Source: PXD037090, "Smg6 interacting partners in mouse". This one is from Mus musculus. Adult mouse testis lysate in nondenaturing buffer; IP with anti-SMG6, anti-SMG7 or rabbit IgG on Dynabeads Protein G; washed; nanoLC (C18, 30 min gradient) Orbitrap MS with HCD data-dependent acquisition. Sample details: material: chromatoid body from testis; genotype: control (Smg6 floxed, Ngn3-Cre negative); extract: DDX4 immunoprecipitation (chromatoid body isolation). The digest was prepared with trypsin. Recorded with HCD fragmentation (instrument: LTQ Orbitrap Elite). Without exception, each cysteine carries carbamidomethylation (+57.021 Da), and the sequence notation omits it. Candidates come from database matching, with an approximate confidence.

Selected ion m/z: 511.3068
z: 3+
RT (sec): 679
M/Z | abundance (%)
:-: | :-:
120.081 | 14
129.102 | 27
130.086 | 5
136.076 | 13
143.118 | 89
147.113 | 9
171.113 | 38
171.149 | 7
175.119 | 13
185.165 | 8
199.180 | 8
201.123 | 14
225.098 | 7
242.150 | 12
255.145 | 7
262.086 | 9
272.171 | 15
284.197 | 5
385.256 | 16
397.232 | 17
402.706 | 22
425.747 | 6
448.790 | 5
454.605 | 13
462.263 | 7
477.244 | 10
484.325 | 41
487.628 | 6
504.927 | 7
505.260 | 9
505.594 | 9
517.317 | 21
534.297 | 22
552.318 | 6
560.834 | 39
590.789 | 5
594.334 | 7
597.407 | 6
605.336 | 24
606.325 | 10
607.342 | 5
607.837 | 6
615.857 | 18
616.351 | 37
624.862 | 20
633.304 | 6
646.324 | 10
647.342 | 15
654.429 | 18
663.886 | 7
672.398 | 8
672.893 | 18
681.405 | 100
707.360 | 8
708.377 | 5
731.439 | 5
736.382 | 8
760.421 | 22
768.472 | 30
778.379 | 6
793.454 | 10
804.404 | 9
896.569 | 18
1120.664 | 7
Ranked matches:
1. AVLQSHKNGIVLPR (high)
Elemental formula: C68H118N22O18; Error: -0.6 ppm; Matched intensity: 61%; Bond coverage: 13 of 13
What each peak is: 681.41 y(12)^2, 143.12 a(2), 484.33 y(4), 560.83 y(10)^2, 171.11 b(2), 616.35 y(11)-NH3^2, 768.47 y(7), 517.32 y(9)^2, 624.86 y(11)^2, 672.89 y(12)-NH3^2, 654.43 y(6), 615.86 y(11)-H2O^2, 896.57 y(8), 385.26 y(3), 272.17 y(2), 454.61 y(12)^3, 175.12 y(1), 242.15 int(LQ), 672.40 y(12)-H2O^2, 225.10 int(SH), 255.15 y(2)-NH3, 1120.66 y(10), 552.32 y(10)-NH3^2, 597.41 y(5), 487.63 y(13)^3, 448.79 y(8)^2, 284.20 b(3)